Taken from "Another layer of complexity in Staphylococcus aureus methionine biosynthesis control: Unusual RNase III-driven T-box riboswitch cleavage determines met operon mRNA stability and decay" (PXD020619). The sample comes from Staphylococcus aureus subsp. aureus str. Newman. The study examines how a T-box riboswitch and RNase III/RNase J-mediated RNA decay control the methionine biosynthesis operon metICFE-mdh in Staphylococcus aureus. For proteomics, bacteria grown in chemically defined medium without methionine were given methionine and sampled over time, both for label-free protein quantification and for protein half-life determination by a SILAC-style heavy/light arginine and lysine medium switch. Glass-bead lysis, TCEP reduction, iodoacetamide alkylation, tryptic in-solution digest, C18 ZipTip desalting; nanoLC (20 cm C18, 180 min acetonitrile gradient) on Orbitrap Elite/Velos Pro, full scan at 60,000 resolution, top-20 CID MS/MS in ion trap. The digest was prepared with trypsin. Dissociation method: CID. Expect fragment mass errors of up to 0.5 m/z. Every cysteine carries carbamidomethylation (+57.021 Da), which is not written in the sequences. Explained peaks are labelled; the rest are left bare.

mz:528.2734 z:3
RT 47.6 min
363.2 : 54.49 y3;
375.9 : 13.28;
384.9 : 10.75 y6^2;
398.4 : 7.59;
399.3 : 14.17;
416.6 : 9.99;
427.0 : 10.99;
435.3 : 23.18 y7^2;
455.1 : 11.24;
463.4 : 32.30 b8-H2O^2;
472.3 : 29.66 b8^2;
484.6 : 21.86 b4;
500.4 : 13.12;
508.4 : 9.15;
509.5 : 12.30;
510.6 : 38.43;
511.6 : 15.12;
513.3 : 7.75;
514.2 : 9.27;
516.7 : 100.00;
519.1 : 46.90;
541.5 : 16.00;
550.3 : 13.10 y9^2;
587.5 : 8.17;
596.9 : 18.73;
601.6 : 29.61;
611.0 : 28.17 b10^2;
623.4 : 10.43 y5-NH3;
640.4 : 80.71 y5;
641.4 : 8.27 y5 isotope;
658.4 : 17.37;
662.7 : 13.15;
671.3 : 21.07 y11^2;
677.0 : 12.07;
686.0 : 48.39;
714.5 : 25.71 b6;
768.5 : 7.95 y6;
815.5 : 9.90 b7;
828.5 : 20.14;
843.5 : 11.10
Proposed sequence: IKLETETQNYSTR - 0.99
Theoretical neutral mass: 1581.7999 Da
Intensity explained: 42%
Source protein: Transcription termination factor Rho (rho, A0A0H3KHZ8)
Taxon: Staphylococcus aureus
Observed mass: 1581.798 Da
Residues the ladder does not order: I1-K2, L3-E4, T5-E6, N9-Y10, S11-R13